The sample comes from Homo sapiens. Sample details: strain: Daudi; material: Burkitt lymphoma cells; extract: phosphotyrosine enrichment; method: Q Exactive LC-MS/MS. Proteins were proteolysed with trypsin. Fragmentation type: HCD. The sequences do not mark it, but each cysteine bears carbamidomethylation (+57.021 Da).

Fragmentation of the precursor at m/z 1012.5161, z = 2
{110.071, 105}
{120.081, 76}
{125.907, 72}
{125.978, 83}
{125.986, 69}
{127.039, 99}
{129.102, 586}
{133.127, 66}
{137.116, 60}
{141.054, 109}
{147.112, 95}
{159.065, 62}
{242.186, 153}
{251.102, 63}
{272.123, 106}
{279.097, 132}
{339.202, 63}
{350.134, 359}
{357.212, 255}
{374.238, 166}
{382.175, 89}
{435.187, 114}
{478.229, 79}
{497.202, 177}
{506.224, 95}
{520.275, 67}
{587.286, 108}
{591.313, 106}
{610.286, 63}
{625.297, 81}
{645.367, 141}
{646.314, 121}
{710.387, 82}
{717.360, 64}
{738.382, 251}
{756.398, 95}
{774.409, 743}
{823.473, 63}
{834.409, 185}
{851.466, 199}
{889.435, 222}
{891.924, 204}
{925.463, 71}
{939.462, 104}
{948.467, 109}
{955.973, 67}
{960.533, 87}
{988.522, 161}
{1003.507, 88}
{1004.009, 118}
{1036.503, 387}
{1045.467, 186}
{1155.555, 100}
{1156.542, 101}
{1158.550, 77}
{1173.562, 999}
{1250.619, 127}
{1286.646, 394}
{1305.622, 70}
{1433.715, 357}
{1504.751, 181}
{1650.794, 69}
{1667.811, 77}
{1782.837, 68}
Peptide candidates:
1. LKDYAFIHFDERDGAVK | 0.99
Modified residues: none; Chemical formula: C93H138N24O27; Intensity explained: 83%; Residues the ladder does not order: R12-D13, G14-V16
Assigned peaks:
| m/z | ion |
|---|---|
| 110.07 | imm(H) |
| 120.08 | imm(F) |
| 129.10 | y1-18 |
| 147.11 | y1 |
| 242.19 | b2 |
| 251.10 | int DY-28 |
| 279.10 | int DY |
| 339.20 | b3-18 |
| 350.13 | int DYA |
| 357.21 | b3 |
| 374.24 | y4 |
| 382.18 | int YAF |
| 478.23 | int KDYA |
| 497.20 | int DYAF |
| 520.28 | b4 |
| 587.29 | y10^2+ |
| 591.31 | b5 |
| 645.37 | y6 |
| 710.39 | a6 |
| 717.36 | y12^2+ |
| 738.38 | b6 |
| 756.40 | y7-18 |
| 774.41 | y7 |
| 823.47 | a7 |
| 834.41 | y14^2+ |
| 851.47 | b7 |
| 889.44 | y8 |
| 891.92 | y15^2+ |
| 939.46 | b16^2+ |
| 955.97 | y16^2+ |
| 960.53 | a8 |
| 988.52 | b8 |
| 1003.51 | precursor-18^2+ |
| 1004.01 | precursor-17^2+ |
| 1036.50 | y9 |
| 1155.56 | y10-18 |
| 1156.54 | y10-17 |
| 1173.56 | y10 |
| 1250.62 | b10 |
| 1286.65 | y11 |
| 1433.72 | y12 |
| 1504.75 | y13 |
| 1650.79 | b13 |
| 1667.81 | y14 |
| 1782.84 | y15 |